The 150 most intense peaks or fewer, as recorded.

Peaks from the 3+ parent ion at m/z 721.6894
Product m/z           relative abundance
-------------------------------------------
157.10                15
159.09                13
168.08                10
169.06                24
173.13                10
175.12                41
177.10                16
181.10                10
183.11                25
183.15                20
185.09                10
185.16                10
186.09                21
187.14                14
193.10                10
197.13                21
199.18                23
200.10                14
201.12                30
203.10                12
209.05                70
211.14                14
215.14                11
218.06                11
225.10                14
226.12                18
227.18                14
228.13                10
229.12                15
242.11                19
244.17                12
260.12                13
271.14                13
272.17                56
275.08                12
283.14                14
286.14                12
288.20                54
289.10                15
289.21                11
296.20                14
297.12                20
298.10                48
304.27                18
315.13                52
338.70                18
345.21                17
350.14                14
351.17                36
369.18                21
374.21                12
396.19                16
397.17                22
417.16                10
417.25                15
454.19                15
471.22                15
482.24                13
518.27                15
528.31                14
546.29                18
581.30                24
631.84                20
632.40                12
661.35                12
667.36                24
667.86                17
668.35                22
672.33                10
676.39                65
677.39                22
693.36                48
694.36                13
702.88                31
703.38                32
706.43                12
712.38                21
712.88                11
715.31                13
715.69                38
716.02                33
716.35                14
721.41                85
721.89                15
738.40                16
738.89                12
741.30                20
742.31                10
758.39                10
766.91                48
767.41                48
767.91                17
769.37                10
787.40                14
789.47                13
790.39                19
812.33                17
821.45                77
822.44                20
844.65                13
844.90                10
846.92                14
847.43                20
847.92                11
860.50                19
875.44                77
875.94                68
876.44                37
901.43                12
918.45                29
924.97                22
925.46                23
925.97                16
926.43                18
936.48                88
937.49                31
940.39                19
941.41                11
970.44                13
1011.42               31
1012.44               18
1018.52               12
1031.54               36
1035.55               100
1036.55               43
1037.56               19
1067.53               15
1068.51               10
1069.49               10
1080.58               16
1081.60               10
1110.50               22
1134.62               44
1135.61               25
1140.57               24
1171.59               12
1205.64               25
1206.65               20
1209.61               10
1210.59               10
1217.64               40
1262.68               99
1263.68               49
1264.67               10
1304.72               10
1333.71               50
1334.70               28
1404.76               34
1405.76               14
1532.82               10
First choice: QGEVGC(+57.02)GAAAGAVVDKFEEIR
ID confidence: 0.99
Mods: carbamidomethylation on C6
Chemical formula: C91H147N27O32S
Calculated monoisotopic mass: 2162.0426 Da
Mass error: +1.7 ppm
Backbone bonds with an ion: 19 of 20
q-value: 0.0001
Source protein: Regulator of chromosome condensation RCC1 (TGGT1_213900, S7UNK6)
Residues: 646-666
Species: Toxoplasma gondii
Measured neutral mass: 2162.046 Da
Stretches of unproven order: Q1-G2
Labelled peaks:
157.10 → VG internal
168.08 → b2-H2O
169.06 → b2-NH3
175.12 → y1
186.09 → b2
200.10 → GAA internal
201.12 → EV-CO internal
218.06 → GC(+57.02) internal
228.13 → GAV internal
229.12 → EV internal
271.14 → GAAA internal
275.08 → GC(+57.02)G internal
286.14 → GEV internal
288.20 → y2
289.10 → C(+57.02)GA internal
289.21 → y2 M+1
297.12 → b3-H2O
298.10 → b3-NH3
315.13 → b3
396.19 → b4-H2O
397.17 → b4-NH3
417.25 → y3
454.19 → b5-NH3
471.22 → b5
518.27 → y8++
546.29 → y4
631.84 → y11++
667.36 → y12++
667.86 → y12++ M+1
693.36 → y5
694.36 → y5 M+1
702.88 → y13++
703.38 → y13++ M+1
715.69 → p-H2O+++
716.02 → p-H2O+++ M+1
716.35 → p-H2O+++ M+2
738.40 → y14++
738.89 → y14++ M+1
741.30 → b8-H2O
742.31 → b8-H2O M+1
758.39 → y15-NH3++
766.91 → y15++
767.41 → y15++ M+1
767.91 → y15++ M+2
812.33 → b9-H2O
821.45 → y6
846.92 → y16++
875.44 → y17++
875.94 → y17++ M+1
876.44 → y17++ M+2
924.97 → y18++
936.48 → y7
937.49 → y7 M+1
940.39 → b11-H2O
941.41 → b11-H2O M+1
1011.42 → b12-H2O
1018.52 → y8-NH3
1035.55 → y8
1036.55 → y8 M+1
1037.56 → y8 M+2
1110.50 → b13-H2O
1134.62 → y9
1205.64 → y10
1206.65 → y10 M+1
1262.68 → y11
1263.68 → y11 M+1
1333.71 → y12
1404.76 → y13
1405.76 → y13 M+1
1532.82 → y15

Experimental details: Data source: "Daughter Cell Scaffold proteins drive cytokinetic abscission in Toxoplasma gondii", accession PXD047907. Organism: Toxoplasma gondii GT1. The study characterises Daughter Cell Scaffold proteins (DCS1, DCS2, PP2A-B2/DCS3) needed for cytokinetic abscission in Toxoplasma gondii tachyzoites. HA-tagged auxin-degradable strains and the parental Tir1 strain were used in anti-HA co-immunoprecipitations, with input and bound fractions analysed by mass spectrometry to find interacting partners. The peptides come from proteins digested with trypsin. Measurements were performed with Q Exactive as the instrument.